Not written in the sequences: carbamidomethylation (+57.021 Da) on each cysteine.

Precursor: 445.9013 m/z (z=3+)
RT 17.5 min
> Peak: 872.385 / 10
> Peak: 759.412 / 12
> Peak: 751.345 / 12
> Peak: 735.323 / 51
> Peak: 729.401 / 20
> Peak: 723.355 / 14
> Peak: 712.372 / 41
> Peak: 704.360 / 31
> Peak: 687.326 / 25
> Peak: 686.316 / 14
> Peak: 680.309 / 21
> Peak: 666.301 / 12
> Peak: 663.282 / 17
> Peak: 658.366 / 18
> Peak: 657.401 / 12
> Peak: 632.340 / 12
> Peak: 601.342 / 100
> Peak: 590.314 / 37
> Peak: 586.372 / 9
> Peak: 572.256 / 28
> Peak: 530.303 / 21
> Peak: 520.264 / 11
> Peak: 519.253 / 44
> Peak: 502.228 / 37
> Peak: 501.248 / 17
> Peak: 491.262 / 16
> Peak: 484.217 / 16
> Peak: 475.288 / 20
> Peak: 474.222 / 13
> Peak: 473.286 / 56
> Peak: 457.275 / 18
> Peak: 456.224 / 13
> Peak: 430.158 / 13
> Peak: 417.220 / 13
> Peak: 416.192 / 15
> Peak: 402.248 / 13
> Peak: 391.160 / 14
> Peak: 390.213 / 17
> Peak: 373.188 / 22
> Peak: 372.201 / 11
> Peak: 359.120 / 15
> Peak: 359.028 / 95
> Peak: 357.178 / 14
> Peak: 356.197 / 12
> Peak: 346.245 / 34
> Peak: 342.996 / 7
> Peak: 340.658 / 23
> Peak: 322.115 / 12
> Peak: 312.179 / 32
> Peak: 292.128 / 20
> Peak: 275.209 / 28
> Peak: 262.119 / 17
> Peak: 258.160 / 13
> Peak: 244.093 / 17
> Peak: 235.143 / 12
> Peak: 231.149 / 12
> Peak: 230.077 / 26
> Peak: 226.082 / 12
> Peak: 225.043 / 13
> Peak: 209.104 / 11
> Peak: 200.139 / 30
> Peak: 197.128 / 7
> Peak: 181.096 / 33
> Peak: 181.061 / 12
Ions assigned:
b2-H2O 258.16
y2 275.21
y3 346.25
internal-NEL 357.18
internal-NDE 359.12
b3-H2O 372.20
b3-NH3 373.19
b3 390.21
internal-FNE 391.16
internal-NDEA 430.16
y4-H2O 457.28
y4 475.29
a4 491.26
b4-H2O 501.25
b4-NH3 502.23
b4 519.25
y5 590.31
b5 632.34
y6-NH3 687.33
y6 704.36
Likeliest peptide: KFNELNDEAKK (0.99)
Modified residues: none | Formula: C58H94N16O20 | Matched intensity: 31% | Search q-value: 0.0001

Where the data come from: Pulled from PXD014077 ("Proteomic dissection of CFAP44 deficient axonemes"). Species sampled: Leishmania mexicana MHOM/GT/2001/U1103. The sample: strain: MHOM/GT/2001/U1103 Cas9 T7; material: flagellar skeletons (axonemes) of promastigotes; genotype: parental (Cas9 T7); extract: detergent- and salt-insoluble flagellar skeleton fraction. Protease: trypsin. Tandem mass spectra were obtained on Q Exactive by means of HCD fragmentation.